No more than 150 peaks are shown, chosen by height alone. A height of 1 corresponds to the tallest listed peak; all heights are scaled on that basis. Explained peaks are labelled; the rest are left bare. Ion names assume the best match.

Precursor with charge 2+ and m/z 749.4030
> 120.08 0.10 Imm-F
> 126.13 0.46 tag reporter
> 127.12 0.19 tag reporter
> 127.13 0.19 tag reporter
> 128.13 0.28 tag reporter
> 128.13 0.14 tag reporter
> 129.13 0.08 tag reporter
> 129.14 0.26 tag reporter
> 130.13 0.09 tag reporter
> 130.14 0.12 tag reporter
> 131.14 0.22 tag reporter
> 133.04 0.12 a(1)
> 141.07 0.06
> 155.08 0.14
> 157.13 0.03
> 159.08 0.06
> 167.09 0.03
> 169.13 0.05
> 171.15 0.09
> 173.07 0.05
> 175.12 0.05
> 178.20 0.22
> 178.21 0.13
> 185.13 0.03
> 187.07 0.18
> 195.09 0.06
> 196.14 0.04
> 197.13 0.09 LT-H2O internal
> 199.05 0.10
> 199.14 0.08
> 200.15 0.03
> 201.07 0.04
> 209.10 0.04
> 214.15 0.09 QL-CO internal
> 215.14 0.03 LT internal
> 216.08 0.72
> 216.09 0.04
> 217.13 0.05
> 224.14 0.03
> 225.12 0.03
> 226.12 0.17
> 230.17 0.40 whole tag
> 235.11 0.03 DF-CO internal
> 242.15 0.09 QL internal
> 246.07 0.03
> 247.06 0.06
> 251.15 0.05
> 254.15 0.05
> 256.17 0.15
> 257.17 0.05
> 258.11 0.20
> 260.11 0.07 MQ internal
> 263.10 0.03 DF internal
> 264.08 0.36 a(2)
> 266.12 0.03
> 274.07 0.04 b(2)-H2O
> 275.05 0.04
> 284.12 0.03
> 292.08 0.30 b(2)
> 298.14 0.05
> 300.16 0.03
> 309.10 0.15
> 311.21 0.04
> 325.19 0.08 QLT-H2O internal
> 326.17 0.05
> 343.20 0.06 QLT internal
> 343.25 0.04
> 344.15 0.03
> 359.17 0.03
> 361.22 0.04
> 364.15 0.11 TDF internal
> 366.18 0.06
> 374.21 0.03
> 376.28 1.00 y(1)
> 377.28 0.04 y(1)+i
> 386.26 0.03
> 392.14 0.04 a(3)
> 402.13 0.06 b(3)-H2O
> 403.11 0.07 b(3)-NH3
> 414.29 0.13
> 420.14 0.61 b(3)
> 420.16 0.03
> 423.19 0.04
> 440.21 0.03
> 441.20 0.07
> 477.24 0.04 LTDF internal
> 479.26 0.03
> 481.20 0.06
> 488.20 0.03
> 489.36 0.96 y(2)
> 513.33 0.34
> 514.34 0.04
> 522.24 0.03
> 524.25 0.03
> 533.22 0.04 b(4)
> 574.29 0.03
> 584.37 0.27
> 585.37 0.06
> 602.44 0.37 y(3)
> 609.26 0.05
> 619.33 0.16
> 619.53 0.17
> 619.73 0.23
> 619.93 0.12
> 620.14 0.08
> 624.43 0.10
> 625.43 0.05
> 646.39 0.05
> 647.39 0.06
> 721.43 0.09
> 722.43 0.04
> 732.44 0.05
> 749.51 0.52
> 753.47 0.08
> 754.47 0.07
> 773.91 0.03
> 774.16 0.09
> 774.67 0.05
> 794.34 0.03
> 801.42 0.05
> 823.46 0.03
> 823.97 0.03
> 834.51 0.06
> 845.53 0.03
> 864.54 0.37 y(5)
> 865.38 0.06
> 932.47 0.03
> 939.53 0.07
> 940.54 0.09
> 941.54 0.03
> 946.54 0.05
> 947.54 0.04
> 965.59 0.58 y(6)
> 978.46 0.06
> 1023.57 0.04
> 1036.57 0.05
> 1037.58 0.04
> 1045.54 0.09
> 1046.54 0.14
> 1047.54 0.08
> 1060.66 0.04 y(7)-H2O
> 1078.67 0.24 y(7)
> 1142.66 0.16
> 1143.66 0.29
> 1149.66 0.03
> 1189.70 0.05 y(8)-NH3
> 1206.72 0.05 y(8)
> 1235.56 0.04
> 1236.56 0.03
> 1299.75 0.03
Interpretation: C[+57.0215]MQLTDFILK[+229.1629]
Match confidence: 0.99
Modified residues: carbamidomethylation on C1 and a TMT 6/10/11-plex tag on K10 | Molecular formula: C64[13C]4H113N14[15N]O18S2 | Calculated monoisotopic mass: 1496.7934 Da | Precursor error: -1.3 ppm | Intensity explained: 49% | Backbone bonds with an ion: 7 of 9 | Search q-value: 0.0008 | Precursor neutral mass: 1496.791 Da | Stretches of unproven order: C1-M2, D6-F7

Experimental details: organism=Mus musculus. Sample details: run type: fraction series; material: liver; genotype: Hlcs floxed; time: 24 h fasted; tmt mix: eGFP-injected control and iCre-injected Hlcs liver knockout; fraction: 7. enzyme=trypsin. Which instrument and fragmentation? Orbitrap Fusion Lumos and HCD.